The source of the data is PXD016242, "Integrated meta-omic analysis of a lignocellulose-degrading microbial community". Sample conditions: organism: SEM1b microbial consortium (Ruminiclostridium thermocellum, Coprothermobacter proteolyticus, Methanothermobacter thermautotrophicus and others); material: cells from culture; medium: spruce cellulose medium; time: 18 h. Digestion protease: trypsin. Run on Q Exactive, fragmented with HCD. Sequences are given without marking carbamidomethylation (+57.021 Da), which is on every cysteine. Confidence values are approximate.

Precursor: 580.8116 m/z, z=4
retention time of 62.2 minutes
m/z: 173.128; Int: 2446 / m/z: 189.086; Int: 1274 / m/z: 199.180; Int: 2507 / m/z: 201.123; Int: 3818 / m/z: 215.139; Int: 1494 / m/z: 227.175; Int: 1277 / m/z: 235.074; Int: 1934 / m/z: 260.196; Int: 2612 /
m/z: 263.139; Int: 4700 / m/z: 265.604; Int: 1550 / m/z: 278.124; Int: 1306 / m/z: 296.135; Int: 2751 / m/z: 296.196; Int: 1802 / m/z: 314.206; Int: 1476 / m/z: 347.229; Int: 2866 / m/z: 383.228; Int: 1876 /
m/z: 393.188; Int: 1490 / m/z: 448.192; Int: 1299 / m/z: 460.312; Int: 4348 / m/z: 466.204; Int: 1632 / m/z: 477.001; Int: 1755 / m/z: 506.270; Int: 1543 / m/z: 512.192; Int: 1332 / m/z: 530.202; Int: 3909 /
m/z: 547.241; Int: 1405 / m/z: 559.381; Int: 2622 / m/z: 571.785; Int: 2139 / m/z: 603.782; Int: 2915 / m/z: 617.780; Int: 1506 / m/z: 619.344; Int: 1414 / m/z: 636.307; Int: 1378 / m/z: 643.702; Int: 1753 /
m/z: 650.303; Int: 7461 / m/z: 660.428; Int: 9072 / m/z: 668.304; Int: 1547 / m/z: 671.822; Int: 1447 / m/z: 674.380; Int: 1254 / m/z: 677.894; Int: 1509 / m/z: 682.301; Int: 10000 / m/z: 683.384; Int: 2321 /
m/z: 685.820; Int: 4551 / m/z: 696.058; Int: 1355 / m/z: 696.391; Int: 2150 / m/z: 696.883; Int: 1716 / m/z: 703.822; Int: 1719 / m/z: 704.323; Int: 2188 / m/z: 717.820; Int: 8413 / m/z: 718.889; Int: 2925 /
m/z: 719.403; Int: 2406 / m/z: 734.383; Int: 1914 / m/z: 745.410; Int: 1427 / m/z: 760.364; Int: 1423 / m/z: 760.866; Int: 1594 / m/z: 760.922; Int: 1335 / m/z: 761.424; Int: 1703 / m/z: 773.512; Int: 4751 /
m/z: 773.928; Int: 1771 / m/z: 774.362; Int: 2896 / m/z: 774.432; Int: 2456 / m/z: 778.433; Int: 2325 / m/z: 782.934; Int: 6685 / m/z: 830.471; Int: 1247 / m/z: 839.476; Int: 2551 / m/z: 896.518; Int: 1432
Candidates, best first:
* SM(+15.99)TGHLLGAAGAIEAIITVLSIK, carrying a calcium ion in place of two protons (+37.947 Da) at an undetermined site [highly likely]
Protein: 3-oxoacyl-[acyl-carrier-protein] synthase 2 (Cthe_0932, A3DDY7)
Organism: Acetivibrio thermocellus
Observed mass: 2319.217 Da
Assigned peaks: 173.13 int. TV-CO; 199.18 int. LL-CO; 201.12 int. TV; 215.14 int. IT; 227.18 int. LL; 235.07 b2; 260.20 y2; 265.60 b5^2+; 278.12 int. TGH-H2O; 296.14 int. TGH; 296.20 int. ITV-H2O; 314.21 int. ITV; 347.23 y3; 460.31 y4; 466.20 b5-CH4SO; 512.19 b5-H2O; 530.20 b5; 559.38 y5; 660.43 y6; 674.38 y13-H2O^2+; 682.30 b14^2+; 683.38 y13^2+; 696.06 y21^3+; 696.39 y21^3+ M+1; 717.82 b15^2+; 745.41 y15-H2O^2+; 773.51 y7; 773.93 y16-H2O^2+; 774.36 b16^2+; 774.43 y16-H2O^2+ M+1; 782.93 y16^2+; 830.47 y17-H2O^2+; 839.48 y17^2+